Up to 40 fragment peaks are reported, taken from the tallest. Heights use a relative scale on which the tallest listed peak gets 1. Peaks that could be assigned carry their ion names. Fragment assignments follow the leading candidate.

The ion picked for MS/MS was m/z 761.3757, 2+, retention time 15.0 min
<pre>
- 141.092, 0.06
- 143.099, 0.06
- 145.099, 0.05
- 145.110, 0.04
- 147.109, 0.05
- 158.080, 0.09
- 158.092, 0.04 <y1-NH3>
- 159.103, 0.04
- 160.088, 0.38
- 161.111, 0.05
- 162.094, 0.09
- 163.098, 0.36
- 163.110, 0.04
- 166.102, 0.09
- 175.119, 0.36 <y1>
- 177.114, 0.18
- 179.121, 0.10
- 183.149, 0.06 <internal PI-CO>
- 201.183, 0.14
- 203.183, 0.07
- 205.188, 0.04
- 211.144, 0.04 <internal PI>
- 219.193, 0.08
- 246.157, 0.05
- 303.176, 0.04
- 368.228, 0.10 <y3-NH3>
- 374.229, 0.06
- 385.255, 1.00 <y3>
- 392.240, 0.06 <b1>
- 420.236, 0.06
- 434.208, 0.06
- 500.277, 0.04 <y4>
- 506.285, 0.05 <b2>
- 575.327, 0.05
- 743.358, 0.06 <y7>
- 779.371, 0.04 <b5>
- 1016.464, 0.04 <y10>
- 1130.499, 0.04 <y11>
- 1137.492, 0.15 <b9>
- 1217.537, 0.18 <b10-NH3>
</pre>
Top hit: (+304.21)-SNSGEGGEDPIR
Estimated confidence: 0.99
Not ruled out: none
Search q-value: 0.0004
Organism: Microcystis aeruginosa
Measured neutral mass: 1520.737 Da

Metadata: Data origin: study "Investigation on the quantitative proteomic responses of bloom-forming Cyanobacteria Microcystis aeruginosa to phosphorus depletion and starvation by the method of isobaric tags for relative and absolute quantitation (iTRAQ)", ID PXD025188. Origin (species): Microcystis aeruginosa. Conditions of this sample: strain: FACHB-905; material: cells; medium: BG-11 with varied phosphorus; time: 7 days; mixed conditions: phosphorus 5.4 mg/L (2 replicates), 0.054 mg/L (3 replicates), 0 mg/L (3 replicates); fraction: SCX fraction 5. The proteins underwent trypsin digestion. Precursors were fragmented using HCD; instrument: Q Exactive HF.